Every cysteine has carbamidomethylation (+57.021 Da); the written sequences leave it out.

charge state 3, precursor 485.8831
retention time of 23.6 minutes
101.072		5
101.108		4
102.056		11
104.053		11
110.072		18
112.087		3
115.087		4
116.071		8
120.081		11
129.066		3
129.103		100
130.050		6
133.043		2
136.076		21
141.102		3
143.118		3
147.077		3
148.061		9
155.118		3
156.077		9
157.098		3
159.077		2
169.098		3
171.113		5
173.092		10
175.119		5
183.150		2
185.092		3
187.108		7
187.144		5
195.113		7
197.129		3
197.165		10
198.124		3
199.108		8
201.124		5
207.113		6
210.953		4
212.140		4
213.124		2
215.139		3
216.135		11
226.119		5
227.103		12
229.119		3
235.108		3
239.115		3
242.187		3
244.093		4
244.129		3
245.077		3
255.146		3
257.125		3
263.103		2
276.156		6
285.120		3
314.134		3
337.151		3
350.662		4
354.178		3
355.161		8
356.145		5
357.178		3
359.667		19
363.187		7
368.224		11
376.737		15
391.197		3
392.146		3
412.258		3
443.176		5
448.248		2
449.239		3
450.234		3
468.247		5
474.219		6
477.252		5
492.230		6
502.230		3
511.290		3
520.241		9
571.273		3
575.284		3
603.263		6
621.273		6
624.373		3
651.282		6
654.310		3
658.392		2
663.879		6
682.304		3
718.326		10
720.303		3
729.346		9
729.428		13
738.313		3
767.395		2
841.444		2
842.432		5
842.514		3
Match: KFDEMSPEESKE, probability 95%
Formula: C61H94N14O25S; Calculated mass: 1454.6235 Da; Precursor error: +2.7 ppm; Matched intensity: 28%; Bonds covered: 9 of 11; Observed mass: 1454.627 Da; Order taken from the database: K1-D3
Peak assignments:
148.061 y1
276.156 y2
363.187 y3
492.230 y4
621.273 y5
718.326 y6
359.667 y6 2+
391.197 b3
520.241 b4
651.282 b5
738.313 b6
130.050 y1-H2O
173.092 y3-H2O 2+
474.219 y4-H2O
603.263 y5-H2O
350.662 y6-H2O 2+
502.230 b4-H2O
720.303 b6-H2O
101.108 a1
314.134 internal-SPE
356.145 internal-PEE
392.146 internal-FDE
443.176 internal-SPEE
571.273 internal-PEESK
102.056 imm(E)
104.053 imm(M)
120.081 imm(F)

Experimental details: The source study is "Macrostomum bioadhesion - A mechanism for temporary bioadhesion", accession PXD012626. Organism: Macrostomum lignano. Sample details: strain: DV1; material: tail tissue; extract: deglycosylated. Enzyme used for proteolysis: Lys-N. Acquisition details: instrument Q Exactive, fragmentation HCD.